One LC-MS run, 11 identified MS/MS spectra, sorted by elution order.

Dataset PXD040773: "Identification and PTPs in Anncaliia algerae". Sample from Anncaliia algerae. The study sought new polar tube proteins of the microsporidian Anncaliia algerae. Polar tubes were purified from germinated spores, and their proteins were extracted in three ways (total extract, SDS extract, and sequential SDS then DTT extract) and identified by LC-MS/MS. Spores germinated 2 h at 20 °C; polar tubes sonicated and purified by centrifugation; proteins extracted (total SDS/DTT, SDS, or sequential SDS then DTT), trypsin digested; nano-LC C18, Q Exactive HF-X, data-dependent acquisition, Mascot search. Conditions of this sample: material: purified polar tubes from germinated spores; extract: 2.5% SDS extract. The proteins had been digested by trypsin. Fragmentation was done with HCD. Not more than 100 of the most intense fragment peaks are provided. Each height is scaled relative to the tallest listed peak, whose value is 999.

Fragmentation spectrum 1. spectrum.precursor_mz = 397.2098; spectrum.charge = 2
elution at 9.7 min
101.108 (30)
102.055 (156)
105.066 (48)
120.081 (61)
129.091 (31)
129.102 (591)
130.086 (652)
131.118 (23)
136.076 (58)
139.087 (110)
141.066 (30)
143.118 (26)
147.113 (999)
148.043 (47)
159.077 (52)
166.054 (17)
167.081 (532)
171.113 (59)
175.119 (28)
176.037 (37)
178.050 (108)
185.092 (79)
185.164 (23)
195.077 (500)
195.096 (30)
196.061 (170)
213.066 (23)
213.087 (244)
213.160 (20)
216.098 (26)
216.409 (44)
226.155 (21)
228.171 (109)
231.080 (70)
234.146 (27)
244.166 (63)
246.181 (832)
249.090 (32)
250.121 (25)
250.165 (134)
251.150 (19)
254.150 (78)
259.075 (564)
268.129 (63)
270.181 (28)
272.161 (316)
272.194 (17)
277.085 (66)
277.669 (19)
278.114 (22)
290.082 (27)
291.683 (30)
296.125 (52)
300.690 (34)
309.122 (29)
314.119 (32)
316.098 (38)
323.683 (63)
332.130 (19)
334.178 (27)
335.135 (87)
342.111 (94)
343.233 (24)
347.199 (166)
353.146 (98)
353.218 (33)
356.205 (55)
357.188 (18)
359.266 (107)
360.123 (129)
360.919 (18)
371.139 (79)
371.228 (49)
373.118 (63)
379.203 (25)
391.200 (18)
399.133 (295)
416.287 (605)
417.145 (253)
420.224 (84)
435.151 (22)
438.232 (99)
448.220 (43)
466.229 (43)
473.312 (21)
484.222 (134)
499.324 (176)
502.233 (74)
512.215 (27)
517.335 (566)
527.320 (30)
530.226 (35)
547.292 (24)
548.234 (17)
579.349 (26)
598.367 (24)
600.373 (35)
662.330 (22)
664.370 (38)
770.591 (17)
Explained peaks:
  147.113 y1 +K
  246.181 y2 +V
  359.266 y3 +I
  416.287 y4 +G
  517.335 y5 +T
  664.370 y6 +M[Oxidation]
  277.085 b2 +EM[Oxidation]
  435.151 b4 +TG
  548.234 b5 +I
  129.102 y1-H2O
  130.086 y1-NH3
  228.171 y2-H2O
  499.324 y5-H2O
  250.165 y5-H2O++
  600.373 y6-CH4SO
  323.683 y6-H2O++
  213.087 b2-CH4SO
  259.075 b2-H2O
  360.123 b3-H2O
  417.145 b4-H2O
  530.226 b5-H2O
  102.055 a1
  249.090 a2
  141.066 internal-TG-H2O
  143.118 internal-GI-CO
  159.077 internal-TG
  171.113 internal-GI
  185.164 internal-IV-CO
  213.160 internal-IV
  254.150 internal-TGI-H2O
  270.181 internal-GIV
  272.161 internal-TGI
  371.228 internal-TGIV
  101.108 immonium K
ID: EM[Oxidation]TGIVK - 99%

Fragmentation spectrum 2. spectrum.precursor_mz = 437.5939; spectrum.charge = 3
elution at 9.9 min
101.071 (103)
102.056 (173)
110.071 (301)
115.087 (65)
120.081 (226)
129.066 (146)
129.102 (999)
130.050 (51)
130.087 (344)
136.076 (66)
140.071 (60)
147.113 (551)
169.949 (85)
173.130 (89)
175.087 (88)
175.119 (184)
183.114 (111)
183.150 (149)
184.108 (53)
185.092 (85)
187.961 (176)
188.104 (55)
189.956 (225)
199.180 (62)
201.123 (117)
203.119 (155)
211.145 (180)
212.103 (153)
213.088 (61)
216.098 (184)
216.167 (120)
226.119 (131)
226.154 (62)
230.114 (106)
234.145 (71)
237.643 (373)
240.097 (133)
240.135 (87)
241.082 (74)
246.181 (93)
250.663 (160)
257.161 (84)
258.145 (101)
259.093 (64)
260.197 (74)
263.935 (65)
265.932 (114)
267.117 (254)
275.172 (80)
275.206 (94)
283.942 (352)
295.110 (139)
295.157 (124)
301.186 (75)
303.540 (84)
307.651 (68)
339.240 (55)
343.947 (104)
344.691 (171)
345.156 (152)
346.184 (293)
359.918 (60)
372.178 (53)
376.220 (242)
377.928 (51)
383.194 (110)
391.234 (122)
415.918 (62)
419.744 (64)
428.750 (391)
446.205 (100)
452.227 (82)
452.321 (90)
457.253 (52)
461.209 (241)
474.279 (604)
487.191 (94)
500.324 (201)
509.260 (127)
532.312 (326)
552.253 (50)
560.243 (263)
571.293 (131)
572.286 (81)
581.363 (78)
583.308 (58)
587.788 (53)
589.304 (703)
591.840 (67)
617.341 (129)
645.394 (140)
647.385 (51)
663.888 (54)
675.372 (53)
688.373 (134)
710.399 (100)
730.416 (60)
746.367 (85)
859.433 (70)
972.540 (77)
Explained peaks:
  147.113 y1 +K
  275.206 y2 +K
  500.324 y4 +PQ
  250.663 y4++
  301.186 y5++ +T
  730.416 y6 +E
  972.540 y8 +IE
  591.840 y10++ +PL
  226.154 b2 +KP
  339.240 b3 +L
  452.321 b4 +I
  581.363 b5 +E
  710.399 b6 +E
  129.102 y1-H2O
  130.087 y1-NH3
  101.071 immonium Q
  102.056 immonium E
ID: KPLIEETPQKK - 90%

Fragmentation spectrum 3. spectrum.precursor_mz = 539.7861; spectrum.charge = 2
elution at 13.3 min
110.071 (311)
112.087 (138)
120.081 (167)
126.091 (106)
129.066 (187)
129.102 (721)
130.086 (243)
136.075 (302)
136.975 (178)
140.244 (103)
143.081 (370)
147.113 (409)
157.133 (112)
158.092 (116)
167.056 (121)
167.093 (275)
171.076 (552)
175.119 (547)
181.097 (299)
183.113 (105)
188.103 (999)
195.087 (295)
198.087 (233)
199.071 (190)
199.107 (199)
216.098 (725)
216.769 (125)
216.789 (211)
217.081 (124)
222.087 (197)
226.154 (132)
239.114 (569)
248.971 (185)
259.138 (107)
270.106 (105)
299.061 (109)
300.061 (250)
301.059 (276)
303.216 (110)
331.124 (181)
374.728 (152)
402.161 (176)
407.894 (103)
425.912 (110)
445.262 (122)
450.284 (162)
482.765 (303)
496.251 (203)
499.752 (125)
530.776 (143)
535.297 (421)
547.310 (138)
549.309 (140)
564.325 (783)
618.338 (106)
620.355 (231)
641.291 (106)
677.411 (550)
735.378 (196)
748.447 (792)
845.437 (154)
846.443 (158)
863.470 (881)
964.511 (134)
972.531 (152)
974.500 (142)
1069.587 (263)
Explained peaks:
  147.113 y1 +K
  303.216 y2 +R
  450.284 y3 +F
  564.325 y4 +N
  677.411 y5 +L
  748.447 y6 +A
  374.728 y6++
  863.470 y7 +D
  964.511 y8 +T
  482.765 y8++
  216.098 b2 +NT
  331.124 b3 +D
  402.161 b4 +A
  129.102 y1-H2O
  130.086 y1-NH3
  846.443 y7-NH3
  198.087 b2-H2O
  199.071 b2-NH3
  188.103 a2
  530.776 precursor-H2O++
  217.081 internal-TD
  112.087 immonium R-NH3
  120.081 immonium F
ID: NTDALNFRK - 99%

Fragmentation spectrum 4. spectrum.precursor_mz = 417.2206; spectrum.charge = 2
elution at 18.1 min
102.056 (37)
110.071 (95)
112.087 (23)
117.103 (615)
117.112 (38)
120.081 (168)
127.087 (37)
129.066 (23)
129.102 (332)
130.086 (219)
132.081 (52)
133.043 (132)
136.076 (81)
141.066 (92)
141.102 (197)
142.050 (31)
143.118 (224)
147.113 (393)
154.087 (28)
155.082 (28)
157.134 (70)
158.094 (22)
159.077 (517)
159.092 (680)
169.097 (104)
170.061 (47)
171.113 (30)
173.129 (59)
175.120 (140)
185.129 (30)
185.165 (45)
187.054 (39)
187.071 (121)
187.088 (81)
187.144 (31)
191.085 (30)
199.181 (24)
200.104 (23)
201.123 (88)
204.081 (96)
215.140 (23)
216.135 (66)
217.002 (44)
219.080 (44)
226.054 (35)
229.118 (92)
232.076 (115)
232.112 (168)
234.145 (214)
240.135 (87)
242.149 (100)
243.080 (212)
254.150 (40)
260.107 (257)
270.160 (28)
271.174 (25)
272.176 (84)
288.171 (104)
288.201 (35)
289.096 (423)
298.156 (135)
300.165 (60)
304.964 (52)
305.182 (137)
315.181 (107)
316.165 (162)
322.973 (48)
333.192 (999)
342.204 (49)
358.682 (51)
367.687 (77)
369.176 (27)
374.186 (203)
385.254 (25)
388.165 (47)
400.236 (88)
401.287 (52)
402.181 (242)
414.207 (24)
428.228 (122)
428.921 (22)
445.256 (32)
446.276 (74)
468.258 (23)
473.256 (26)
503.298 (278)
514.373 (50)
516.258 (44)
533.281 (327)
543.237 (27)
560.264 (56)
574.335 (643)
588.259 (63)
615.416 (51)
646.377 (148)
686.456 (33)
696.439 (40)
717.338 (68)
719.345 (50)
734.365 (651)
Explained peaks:
  147.113 y1 +K
  333.192 y2 +W
  446.276 y3 +I
  503.298 y4 +G
  574.335 y5 +A
  734.365 y6 +C[Carbamidomethyl]
  367.687 y6++
  260.107 b2 +VC[Carbamidomethyl]
  388.165 b4 +AG
  129.102 y1-H2O
  130.086 y1-NH3
  315.181 y2-H2O
  316.165 y2-NH3
  717.338 y6-NH3
  232.112 a2
  242.149 internal-AGI
  289.096 internal-C[Carbamidomethyl]AG
  402.181 internal-C[Carbamidomethyl]AGI
  428.228 internal-AGIW
  133.043 immonium C(cam)
  159.092 immonium W
ID: VC[Carbamidomethyl]AGIWK - 99%

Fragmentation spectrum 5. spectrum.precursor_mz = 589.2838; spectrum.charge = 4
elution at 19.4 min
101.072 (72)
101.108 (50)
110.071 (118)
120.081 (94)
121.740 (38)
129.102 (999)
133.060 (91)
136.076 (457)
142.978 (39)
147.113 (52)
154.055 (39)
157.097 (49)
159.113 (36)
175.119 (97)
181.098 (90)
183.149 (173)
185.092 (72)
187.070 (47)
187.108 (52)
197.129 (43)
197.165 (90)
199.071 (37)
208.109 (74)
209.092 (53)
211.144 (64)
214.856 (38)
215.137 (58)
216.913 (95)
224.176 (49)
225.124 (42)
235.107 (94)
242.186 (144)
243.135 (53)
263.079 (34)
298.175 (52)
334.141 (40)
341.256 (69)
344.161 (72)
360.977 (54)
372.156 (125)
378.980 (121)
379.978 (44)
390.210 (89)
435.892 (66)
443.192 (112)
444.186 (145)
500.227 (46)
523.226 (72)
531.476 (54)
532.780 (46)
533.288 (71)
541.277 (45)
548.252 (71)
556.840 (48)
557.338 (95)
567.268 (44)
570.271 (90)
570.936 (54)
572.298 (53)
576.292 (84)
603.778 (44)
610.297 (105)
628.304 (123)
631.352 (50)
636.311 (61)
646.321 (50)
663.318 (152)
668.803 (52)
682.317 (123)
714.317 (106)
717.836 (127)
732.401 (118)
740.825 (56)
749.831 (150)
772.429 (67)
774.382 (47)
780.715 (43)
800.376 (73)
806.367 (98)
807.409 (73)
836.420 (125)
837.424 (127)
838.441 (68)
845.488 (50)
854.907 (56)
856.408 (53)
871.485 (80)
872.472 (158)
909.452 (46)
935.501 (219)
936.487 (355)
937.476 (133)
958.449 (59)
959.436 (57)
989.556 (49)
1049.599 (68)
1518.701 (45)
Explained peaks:
  175.119 y1 +R
  390.210 y4 +GTG
  576.292 y5 +W
  663.318 y6 +S
  800.376 y7 +H
  958.449 y9 +SA
  548.252 y10++ +H
  714.317 y13++ +GM[Oxidation]Q
  749.831 y14++ +A
  500.227 y14+++
  806.367 y15++ +L
  854.907 y16++ +P
  570.271 y16+++
  646.321 b6
  603.778 y11-NH3++
  682.317 y13-CH4SO++
  717.836 y14-CH4SO++
  740.825 y14-H2O++
  774.382 y15-CH4SO++
  208.109 b2-H2O
  209.092 b2-NH3
  372.156 b3-NH3
  443.192 b4-NH3
  541.277 b5-H2O
  628.304 b6-H2O
  838.441 b8-H2O
  101.072 a1
  298.175 internal-SPL
  110.071 immonium H
  136.076 immonium Y
ID: QPYAVSPLAGM[Oxidation]QHSAHSWGTGR - 99%

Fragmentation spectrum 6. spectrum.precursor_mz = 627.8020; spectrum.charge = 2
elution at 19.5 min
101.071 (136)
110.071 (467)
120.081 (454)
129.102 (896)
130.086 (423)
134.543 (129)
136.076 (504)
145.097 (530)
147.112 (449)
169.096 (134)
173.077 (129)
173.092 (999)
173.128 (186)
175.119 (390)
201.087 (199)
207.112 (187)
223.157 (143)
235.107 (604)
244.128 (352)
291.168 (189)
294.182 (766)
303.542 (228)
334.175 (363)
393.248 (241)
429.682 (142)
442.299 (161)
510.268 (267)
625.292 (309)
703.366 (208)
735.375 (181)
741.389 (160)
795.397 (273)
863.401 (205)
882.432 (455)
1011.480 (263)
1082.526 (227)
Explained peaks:
  175.119 y1 +R
  510.268 y4 +FTS
  625.292 y5 +D
  795.397 y7 +GI
  882.432 y8 +S
  1011.480 y9 +E
  1082.526 y10 +A
  173.092 b2 +TA
  244.128 b3 +A
  145.097 a2
  120.081 immonium F
ID: TAAESGIDFTSR - 99%

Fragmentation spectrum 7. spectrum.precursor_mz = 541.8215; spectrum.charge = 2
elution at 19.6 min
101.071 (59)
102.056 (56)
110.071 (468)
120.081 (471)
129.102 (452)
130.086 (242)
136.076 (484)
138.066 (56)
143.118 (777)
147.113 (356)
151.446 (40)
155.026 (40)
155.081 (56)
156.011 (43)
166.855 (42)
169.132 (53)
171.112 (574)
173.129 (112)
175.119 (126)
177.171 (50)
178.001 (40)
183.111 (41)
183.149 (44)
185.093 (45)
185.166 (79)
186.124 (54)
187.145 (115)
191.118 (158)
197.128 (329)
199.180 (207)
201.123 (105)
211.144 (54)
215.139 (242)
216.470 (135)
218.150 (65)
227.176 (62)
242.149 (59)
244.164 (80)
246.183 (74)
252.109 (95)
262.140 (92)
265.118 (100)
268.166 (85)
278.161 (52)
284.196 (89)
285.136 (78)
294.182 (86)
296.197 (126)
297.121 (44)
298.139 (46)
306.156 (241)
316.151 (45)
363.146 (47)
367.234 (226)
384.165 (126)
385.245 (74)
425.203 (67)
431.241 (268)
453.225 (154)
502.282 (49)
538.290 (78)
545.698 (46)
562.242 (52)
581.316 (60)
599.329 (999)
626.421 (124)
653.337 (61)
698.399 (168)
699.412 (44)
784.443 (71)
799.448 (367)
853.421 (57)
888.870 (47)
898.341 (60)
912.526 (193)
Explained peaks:
  147.113 y1 +K
  294.182 y2 +F
  431.241 y3 +H
  502.282 y4 +A
  599.329 y5 +P
  698.399 y6 +V
  799.448 y7 +T
  912.526 y8 +I
  171.112 b2 +AV
  284.196 b3 +I
  385.245 b4 +T
  129.102 y1-H2O
  130.086 y1-NH3
  367.234 b4-H2O
  143.118 a2
  169.132 internal-VP-CO
  173.129 internal-TV-CO
  183.111 internal-TV-H2O
  187.145 internal-IT-CO
  197.128 internal-VP
  201.123 internal-TV
  215.139 internal-IT
  268.166 internal-VPA
  285.136 internal-HF
  306.156 internal-PAH
  453.225 internal-PAHF
  110.071 immonium H
  120.081 immonium F
ID: AVITVPAHFK - 99%

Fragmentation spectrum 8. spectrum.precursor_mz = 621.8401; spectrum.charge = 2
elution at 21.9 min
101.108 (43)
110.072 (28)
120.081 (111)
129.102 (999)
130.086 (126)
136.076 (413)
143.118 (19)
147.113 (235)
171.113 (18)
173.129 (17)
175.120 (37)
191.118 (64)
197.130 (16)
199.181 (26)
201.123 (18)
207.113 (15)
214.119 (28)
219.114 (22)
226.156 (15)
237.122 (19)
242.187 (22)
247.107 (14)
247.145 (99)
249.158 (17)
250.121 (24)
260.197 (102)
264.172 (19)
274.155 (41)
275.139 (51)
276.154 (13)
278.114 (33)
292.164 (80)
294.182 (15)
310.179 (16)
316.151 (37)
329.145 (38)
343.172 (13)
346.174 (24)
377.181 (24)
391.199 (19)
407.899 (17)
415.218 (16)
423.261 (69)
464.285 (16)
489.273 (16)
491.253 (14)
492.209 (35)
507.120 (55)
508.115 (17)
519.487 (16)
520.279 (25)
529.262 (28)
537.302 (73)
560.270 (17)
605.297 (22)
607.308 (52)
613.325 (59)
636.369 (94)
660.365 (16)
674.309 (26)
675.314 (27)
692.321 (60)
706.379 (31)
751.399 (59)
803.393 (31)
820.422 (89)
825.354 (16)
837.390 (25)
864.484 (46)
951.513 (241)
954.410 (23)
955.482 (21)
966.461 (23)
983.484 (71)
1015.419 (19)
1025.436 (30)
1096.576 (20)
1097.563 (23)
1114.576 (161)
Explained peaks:
  147.113 y1 +K
  260.197 y2 +I
  423.261 y3 +Y
  537.302 y4 +N
  636.369 y5 +V
  751.399 y6 +D
  864.484 y7 +L
  951.513 y8 +S
  1114.576 y9 +Y
  292.164 b2 +KY
  607.308 b5 +SLD
  706.379 b6 +V
  820.422 b7 +N
  983.484 b8 +Y
  1096.576 b9 +I
  129.102 y1-H2O
  130.086 y1-NH3
  242.187 y2-H2O
  520.279 y4-NH3
  310.179 y5-NH3++
  1097.563 y9-NH3
  274.155 b2-H2O
  275.139 b2-NH3
  803.393 b7-NH3
  966.461 b8-NH3
  101.108 a1
  264.172 a2
  613.325 precursor-NH3++
  173.129 internal-SL-CO
  201.123 internal-SL
  214.119 internal-VN
  250.121 internal-NY-CO
  278.114 internal-NY
  316.151 internal-SLD
  329.145 internal-DVN
  377.181 internal-VNY
  391.199 internal-NYI
  415.218 internal-SLDV
  492.209 internal-DVNY
  136.076 immonium Y
ID: KYSLDVNYIK - 99%

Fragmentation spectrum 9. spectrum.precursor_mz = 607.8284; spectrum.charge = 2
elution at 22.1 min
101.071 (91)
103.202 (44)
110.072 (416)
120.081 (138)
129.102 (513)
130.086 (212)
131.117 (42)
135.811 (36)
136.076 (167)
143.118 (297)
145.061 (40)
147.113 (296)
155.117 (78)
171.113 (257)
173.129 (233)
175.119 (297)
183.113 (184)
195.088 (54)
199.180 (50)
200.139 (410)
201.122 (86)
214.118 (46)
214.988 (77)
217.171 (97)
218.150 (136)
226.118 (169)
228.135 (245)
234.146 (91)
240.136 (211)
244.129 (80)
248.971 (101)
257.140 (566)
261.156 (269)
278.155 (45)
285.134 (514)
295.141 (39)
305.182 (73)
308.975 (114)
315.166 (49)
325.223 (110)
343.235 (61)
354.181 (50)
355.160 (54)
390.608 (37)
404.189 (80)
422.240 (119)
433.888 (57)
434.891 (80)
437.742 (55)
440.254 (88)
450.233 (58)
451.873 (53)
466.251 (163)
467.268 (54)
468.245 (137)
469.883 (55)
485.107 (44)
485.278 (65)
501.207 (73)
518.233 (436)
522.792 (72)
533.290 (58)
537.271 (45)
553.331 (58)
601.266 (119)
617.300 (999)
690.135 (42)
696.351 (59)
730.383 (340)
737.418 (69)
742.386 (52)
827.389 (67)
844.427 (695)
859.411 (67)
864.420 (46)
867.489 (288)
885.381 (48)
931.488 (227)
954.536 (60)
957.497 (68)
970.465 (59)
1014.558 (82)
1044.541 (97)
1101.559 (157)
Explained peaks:
  175.119 y1 +R
  404.189 y3 +ND
  518.233 y4 +N
  617.300 y5 +V
  730.383 y6 +I
  844.427 y7 +N
  1044.541 y9 +SL
  1101.559 y10 +G
  171.113 b2 +LG
  485.278 b5 +SLN
  501.207 y4-NH3
  240.136 b3-H2O
  468.245 b5-NH3
  143.118 a2
  315.166 internal-SLN
ID: LGSLNIVNNDR - 99%

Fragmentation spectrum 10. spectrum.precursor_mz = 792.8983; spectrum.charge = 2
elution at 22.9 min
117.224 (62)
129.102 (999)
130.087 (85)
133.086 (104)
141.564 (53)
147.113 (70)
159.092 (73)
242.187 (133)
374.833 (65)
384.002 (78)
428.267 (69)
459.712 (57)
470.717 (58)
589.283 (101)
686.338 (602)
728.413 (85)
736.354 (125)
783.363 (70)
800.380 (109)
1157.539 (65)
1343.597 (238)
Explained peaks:
  147.113 y1 +K
  589.283 y5
  686.338 y6 +P
  800.380 y7 +N
  1157.539 y10 +EDI
  736.354 y12++ +KW
  242.187 b2 +IK
  428.267 b3 +W
  129.102 y1-H2O
  130.087 y1-NH3
  783.363 y7-NH3
  159.092 immonium W
ID: IKWEDINPPSEEK - 99%

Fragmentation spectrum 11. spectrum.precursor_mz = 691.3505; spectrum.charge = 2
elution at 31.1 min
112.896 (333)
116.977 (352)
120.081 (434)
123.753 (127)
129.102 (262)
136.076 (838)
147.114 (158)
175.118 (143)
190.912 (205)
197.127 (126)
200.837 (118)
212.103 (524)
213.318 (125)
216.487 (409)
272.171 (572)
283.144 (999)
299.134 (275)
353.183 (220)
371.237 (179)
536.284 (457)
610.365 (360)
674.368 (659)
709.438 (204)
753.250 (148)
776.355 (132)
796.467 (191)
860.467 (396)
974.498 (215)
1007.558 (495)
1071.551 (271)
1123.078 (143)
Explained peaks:
  175.118 y1 +R
  272.171 y2 +P
  371.237 y3 +V
  674.368 y6 +GM[Oxidation]V
  860.467 y8 +SV
  974.498 y9 +N
  1071.551 y10 +P
  536.284 y10++
  610.365 y6-CH4SO
  796.467 y8-CH4SO
  1007.558 y10-CH4SO
  283.144 a2
  197.127 internal-VP
  212.103 internal-PN
  299.134 internal-PNS
  120.081 immonium F
  136.076 immonium Y
ID: YFPNSVGM[Oxidation]VVPR - 99%